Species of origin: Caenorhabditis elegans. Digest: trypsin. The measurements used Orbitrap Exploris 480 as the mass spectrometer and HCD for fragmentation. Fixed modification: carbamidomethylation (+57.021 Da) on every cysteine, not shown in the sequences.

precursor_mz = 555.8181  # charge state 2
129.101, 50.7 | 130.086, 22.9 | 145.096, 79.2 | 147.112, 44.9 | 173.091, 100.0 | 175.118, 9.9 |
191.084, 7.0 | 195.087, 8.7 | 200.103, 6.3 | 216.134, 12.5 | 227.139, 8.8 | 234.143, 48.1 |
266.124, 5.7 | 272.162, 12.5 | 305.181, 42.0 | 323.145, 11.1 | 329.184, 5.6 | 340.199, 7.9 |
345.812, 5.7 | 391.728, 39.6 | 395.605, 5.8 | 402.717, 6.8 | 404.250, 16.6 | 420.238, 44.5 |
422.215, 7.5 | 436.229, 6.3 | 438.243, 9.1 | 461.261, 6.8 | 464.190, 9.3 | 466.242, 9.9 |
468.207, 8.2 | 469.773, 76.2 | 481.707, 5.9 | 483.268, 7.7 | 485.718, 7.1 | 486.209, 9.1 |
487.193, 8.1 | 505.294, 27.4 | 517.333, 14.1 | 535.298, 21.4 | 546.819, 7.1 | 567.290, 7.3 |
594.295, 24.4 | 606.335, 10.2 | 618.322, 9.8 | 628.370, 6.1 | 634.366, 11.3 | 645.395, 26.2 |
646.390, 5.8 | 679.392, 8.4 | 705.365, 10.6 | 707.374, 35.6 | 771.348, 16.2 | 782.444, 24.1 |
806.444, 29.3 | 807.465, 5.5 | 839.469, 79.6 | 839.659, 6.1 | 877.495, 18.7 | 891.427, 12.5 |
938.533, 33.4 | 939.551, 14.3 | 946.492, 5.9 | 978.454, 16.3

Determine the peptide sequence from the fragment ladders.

The 2+ precursor at m/z 555.8181 corresponds to a neutral mass of 1109.622 Da.

Reading the y ions from the C-terminus, with water plus a proton (19.018) as the start:
y1 147.112: +128.094 = K
y2 234.143: +87.031 = S
y3 305.181: +71.038 = A
y4 404.250: +99.069 = V
y5 517.333: +113.083 = L/I
y6 645.395: +128.062 = Q
y7 782.444: +137.049 = H
y8 839.469: +57.025 = G
y9 938.533: +99.064 = V
Difference between MH+ and the last y ion: 172.10 = tentatively A + T, order unknown

b ions read from the N-terminal end; the starting point is a proton (1.007):
b2 173.091: +172.084 = tentatively A + T, order unknown
b3 272.162: +99.071 = V
b4 329.184: +57.022 = G
b5 466.242: +137.058 = H
b6 594.295: +128.053 = Q
b7 707.374: +113.079 = L/I
b8 806.444: +99.070 = V
b9 877.495: +71.051 = A
Difference between MH+ less water and the last b ion: 215.12 = tentatively K + S, order unknown

Combined: <172.084>VGHQLVASK. These steps give only the mass of each gap. L stands for leucine or isoleucine, which have the same mass.

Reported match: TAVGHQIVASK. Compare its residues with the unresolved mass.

172.084: TA, 172.085 by calculation
The whole peptide comes to 1109.619 Da, against 1109.622 measured.

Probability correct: 0.99
Annotation: 173.091 b2, 839.469 y8, 145.096 a2, 469.773 y9^2, 129.101 y1-H2O, 234.143 y2, 147.112 y1, 420.238 y8^2, 305.181 y3, 391.728 y7^2, 707.374 b7, 938.533 y9, 806.444 b8, 505.294 y10^2, 645.395 y6, 594.295 b6, 782.444 y7, 130.086 y1-NH3, 877.495 b9, 404.250 y4, 517.333 y5, 216.134 y2-H2O, 272.162 b3, 323.145 int(GHQ), 466.242 b5, 438.243 a5, 195.087 int(GH), 422.215 int(VGHQ), 546.819 parent-H2O^2, 461.261 y9-NH3^2, 436.229 int(GHQI), 628.370 y6-NH3, 946.492 b10-H2O, 266.124 int(HQ), 329.184 b4